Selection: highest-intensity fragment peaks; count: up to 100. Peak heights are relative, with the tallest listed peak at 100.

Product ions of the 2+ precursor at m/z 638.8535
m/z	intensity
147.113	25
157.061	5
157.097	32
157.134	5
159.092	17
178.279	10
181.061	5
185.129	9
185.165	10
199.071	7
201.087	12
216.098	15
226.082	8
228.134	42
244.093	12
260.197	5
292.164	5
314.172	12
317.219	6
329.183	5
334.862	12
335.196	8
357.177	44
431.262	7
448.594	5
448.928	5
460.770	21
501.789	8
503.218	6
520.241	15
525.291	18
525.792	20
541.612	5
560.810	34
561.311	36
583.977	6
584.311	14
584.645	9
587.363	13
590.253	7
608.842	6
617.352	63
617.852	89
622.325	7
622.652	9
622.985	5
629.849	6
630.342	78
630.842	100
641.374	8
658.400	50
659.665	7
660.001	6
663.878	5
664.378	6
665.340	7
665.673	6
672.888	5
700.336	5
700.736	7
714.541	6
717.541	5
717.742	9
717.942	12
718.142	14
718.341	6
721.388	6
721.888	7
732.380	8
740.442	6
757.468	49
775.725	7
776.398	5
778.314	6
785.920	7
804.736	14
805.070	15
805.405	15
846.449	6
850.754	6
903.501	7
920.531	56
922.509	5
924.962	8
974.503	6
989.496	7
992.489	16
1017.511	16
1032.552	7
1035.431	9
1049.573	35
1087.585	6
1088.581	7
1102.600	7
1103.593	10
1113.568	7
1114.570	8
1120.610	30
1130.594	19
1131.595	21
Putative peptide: (carb)-LAEYVARNGLK - 90%
Modified residues: carbamylation on the N-terminus
Elemental formula: C56H93N17O17
Monoisotopic mass: 1275.6935 Da
Precursor error: -0.9 ppm
Matched intensity: 57%
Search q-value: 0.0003
Precursor neutral mass: 1275.692 Da
Stretches of unproven order: none
Assigned peaks:
147.113: y1
157.097: b1
201.087: internal-AE
228.134: b2
260.197: y2
317.219: y3
329.183: a3
357.177: b3
431.262: y4
460.770: y8^2+
520.241: b4
525.291: y9^2+
525.792: y9^2+ isotope
560.810: y10^2+
561.311: y10^2+ isotope
587.363: y5
629.849: parent-H2O^2+
630.342: parent-NH3^2+
630.842: parent-NH3^2+ isotope
641.374: y6-NH3
658.400: y6
740.442: y7-NH3
757.468: y7
846.449: b7
903.501: y8-NH3
920.531: y8
1017.511: b9
1032.552: y9-NH3
1049.573: y9
1102.600: y10-H2O
1103.593: y10-NH3
1113.568: b10-NH3
1114.570: b10-NH3 isotope
1120.610: y10
1130.594: b10
1131.595: b10 isotope

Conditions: The study's record names Homo sapiens and Mus musculus. Sample details: genotype: JMJD5 catalytically dead mutant. enzyme=trypsin. Spectra from Orbitrap Fusion Lumos, fragmentation method HCD.